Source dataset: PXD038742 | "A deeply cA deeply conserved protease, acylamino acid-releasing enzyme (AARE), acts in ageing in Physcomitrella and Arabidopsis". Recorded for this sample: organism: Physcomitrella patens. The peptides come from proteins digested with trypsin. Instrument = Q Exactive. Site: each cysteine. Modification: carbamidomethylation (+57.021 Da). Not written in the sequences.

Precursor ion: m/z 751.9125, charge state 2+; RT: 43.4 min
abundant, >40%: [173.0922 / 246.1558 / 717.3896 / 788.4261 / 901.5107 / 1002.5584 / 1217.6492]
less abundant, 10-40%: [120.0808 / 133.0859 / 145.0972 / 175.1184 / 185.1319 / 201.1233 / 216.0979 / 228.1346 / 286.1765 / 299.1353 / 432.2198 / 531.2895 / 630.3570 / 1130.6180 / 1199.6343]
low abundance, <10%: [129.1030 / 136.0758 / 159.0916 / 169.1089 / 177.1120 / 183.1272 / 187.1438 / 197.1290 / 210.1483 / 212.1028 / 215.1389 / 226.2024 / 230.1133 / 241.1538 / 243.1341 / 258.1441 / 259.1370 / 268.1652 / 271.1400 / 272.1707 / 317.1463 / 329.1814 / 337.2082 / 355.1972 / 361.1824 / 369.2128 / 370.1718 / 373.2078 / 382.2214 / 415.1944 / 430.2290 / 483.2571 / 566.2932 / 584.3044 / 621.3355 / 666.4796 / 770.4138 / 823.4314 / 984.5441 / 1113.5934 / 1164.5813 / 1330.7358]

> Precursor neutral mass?
Taking the proton mass 1.00728 off the m/z and then multiplying by 2 gives 1501.810 Da.

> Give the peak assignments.
175.1184  y1
246.1558  y2
361.1824  y3
432.2198  y4
531.2895  y5
630.3570  y6
717.3896  y7
788.4261  y8
901.5107  y9
1002.5584  y10
1130.6180  y11
1217.6492  y12
1330.7358  y13
173.0922  b2
286.1765  b3
373.2078  b4
415.1944  y4-NH3
770.4138  y8-H2O
984.5441  y10-H2O
1113.5934  y11-NH3
1199.6343  y12-H2O
268.1652  b3-H2O
355.1972  b4-H2O
483.2571  b5-H2O
584.3044  b6-H2O
145.0972  a2
187.1438  int(TL-CO)
197.1290  int(TL-H2O)
201.1233  int(LS)
212.1028  int(QT-H2O)
215.1389  int(TL)
216.0979  int(SQ)
230.1133  int(QT)
258.1441  int(ASV)
299.1353  int(SQT-H2O)
317.1463  int(SQT)
329.1814  int(LSQ)
430.2290  int(LSQT)

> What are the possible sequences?
TALSQTLASVVADAR [high, 99%]